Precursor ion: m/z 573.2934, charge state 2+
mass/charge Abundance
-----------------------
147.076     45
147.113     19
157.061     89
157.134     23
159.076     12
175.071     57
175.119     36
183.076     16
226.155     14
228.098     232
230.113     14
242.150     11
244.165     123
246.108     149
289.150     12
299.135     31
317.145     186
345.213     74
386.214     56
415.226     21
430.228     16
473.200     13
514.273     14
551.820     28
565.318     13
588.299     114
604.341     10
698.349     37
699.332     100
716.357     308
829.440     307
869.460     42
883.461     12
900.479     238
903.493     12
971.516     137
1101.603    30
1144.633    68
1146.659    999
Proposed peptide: SSAAIQNETPK
How sure: 99%
Alternatives: none in contention
PTMs: none | Monoisotopic mass: 1144.5724 Da | Precursor mass error: -0.1 ppm | Cleavages seen: 8 of 10 | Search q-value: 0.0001 | Neutral mass: 1144.572 Da | Residues whose order the peaks leave open: N7-E8
Peak assignments:
a2	147.076
y1	147.113
b2-18	157.061
int(SA)	159.076
b2	175.071
y2-18	226.155
b3-18	228.098
int(SAA)	230.113
int(IQ)	242.150
y2	244.165
b3	246.108
a4	289.150
b4-18	299.135
b4	317.145
y3	345.213
y7^2	415.226
b5	430.228
int(QNET)	473.200
y5	588.299
y6-18	698.349
y6-17	699.332
y6	716.357
y7	829.440
y8	900.479
y9	971.516

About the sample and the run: Species sampled: Mus musculus. Desthiobiotinylated in vitro transcribed RNA probes on streptavidin beads incubated with differentiated CAD or N2a cell lysate; eluates TCA-precipitated, microwave-assisted trypsin digestion; nanoAcquity UPLC with Q Exactive, HCD; MaxQuant label-free. Sample conditions: material: RNA pull-down eluate from differentiated neuronal cell lysate; extract: desthiobiotinylated RNA affinity purification. Digestion protease: trypsin. The peptides were measured on Q Exactive HF. Fragment peaks have been charge-reduced to 1+ wherever their charge could be determined.